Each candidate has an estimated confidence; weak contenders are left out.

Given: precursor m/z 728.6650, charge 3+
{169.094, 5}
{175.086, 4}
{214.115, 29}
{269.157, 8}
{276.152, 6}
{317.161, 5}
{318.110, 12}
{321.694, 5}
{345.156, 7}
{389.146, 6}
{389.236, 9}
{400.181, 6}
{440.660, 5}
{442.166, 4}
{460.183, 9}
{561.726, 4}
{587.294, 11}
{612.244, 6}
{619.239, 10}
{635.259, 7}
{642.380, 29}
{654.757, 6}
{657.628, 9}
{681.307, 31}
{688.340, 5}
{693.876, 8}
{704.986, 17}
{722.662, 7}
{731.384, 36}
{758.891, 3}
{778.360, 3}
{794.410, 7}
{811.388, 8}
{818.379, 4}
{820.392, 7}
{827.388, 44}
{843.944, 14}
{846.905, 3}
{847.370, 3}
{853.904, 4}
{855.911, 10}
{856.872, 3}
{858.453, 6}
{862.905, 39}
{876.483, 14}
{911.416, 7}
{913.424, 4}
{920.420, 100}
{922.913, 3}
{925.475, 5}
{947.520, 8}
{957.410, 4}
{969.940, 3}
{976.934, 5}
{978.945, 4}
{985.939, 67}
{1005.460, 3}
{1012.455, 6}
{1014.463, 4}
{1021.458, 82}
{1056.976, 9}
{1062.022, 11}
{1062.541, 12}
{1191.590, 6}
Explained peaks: [(276.152, "y2+"), (389.236, "y3+"), (642.380, "y6+"), (321.694, "y6++"), (876.483, "y8+"), (947.520, "y9+"), (1062.541, "y10+"), (1191.590, "y11+"), (827.388, "y15++"), (862.905, "y16++"), (920.420, "y17++"), (985.939, "y18++"), (657.628, "y18+++"), (1021.458, "y19++"), (681.307, "y19+++"), (1056.976, "y20++"), (704.986, "y20+++"), (214.115, "b3+"), (345.156, "b4+"), (460.183, "b5+"), (587.294, "y11-H2O++"), (818.379, "y15-H2O++"), (853.904, "y16-H2O++"), (911.416, "y17-H2O++"), (976.934, "y18-H2O++"), (1012.455, "y19-H2O++"), (722.662, "prec-H2O+++"), (318.110, "int AMD"), (389.146, "int AAMD")]
Top hit: AAAMDAPVDLEDAFSPGVLEK with a calcium ion in place of two protons (+37.947 Da) (unlocalised)
ID confidence: probable, 90%
Protein match: Major capsid protein (gp32, A9J7B7) | Protein's organism: Pseudomonas phage

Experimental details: The biological source of the sample is Pseudomonas phage LUZ19. Proteins were cut into peptides with trypsin. The instrument in this experiment was impact II.